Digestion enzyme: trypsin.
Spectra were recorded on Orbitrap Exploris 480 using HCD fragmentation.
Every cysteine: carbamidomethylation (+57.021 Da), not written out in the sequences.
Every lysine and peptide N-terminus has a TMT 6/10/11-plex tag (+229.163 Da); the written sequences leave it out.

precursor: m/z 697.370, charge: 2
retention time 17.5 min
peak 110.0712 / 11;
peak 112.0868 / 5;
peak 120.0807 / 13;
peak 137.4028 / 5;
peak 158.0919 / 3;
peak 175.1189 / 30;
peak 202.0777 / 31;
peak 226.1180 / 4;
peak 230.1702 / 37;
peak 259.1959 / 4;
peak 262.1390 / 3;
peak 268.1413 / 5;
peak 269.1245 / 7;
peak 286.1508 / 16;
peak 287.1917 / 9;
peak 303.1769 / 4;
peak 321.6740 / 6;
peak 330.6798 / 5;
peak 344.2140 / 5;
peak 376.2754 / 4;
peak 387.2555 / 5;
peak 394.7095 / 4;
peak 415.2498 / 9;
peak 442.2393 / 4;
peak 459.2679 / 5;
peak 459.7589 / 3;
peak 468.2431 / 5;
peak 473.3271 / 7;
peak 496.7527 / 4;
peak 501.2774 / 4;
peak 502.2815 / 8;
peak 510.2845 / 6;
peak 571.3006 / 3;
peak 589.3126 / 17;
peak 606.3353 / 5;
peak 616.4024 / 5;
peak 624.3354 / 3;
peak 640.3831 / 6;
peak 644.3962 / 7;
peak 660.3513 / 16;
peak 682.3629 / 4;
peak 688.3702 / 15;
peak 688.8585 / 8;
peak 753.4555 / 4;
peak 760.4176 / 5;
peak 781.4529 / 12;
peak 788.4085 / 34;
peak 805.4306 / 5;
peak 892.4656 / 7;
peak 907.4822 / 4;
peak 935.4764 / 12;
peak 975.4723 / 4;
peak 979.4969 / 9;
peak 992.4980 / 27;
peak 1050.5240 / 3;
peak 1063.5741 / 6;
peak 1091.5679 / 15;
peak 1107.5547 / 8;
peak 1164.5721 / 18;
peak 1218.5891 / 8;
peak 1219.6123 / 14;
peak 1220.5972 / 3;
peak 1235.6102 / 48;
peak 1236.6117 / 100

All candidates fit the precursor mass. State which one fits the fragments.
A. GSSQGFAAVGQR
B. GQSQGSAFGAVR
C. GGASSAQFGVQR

Best fit: C
Count the b and y ions that match: 10 for A, 9 for B and 19 for C.

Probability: 99%
Fragment matches: 175.12 y1+; 303.18 y2+; 459.27 y4+; 606.34 y5+; 805.43 y7+; 892.47 y8+; 979.50 y9+; 1050.52 y10+; 1107.55 y11+; 287.19 b1+; 344.21 b2+; 415.25 b3+; 502.28 b4+; 589.31 b5+; 660.35 b6+; 788.41 b7+; 935.48 b8+; 992.50 b9+; 1091.57 b10+; 158.09 y1-NH3+; 286.15 y2-NH3+; 442.24 y4-NH3+; 394.71 y7-NH3++; 571.30 b5-H2O+; 975.47 b9-NH3+; 259.20 a1+; 387.26 a3+; 760.42 a7+; 907.48 a8+; 1063.57 a10+; 688.37 precursor-H2O++; 688.86 precursor-NH3++; 112.09 immonium R-NH3; 120.08 immonium F; 230.17 whole tag